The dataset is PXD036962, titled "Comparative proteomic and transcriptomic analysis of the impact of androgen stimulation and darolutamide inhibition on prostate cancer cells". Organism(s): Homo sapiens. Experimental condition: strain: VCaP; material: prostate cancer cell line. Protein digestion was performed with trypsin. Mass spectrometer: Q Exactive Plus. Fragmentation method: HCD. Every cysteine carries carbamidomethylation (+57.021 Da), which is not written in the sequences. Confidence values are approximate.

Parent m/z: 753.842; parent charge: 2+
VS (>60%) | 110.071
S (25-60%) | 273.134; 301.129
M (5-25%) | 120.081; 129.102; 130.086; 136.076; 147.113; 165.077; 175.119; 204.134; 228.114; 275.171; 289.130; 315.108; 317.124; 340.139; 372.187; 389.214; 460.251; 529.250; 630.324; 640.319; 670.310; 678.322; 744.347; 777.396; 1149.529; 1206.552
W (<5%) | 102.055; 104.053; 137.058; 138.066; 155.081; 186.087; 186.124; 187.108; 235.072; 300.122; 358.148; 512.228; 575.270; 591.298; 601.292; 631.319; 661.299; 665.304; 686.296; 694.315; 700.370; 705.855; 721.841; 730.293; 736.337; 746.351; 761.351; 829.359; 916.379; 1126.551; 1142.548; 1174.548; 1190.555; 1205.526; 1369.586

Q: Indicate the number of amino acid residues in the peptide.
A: 14 residues in total.

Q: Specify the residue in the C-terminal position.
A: K, lysine.

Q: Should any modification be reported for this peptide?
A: Yes, it bears dioxidation on W6.

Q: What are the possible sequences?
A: HYGPGW[+31.9898]VSMANAGK
Chance of being right: 0.90

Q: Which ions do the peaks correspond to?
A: 110.071 immonium H, 301.129 b(2), 273.134 a(2), 129.102 y(1)-18, 204.134 y(2), 275.171 y(3), 147.113 y(1), 678.322 y(7), 1206.552 y(12), 340.139 b(3)-18, 460.251 y(5), 130.086 y(1)-17, 389.214 y(4), 136.076 immonium Y, 317.124 int MAN, 372.187 y(4)-17, 777.396 y(8), 1149.529 y(11), 104.053 immonium M, 358.148 b(3), 186.124 y(2)-18, 186.087 int AN, 512.228 b(5), 575.270 y(11)^2, 187.108 y(2)-17, 730.293 b(6), 829.359 b(7), 155.081 int GP, 661.299 y(7)-17

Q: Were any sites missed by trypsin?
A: No missed sites.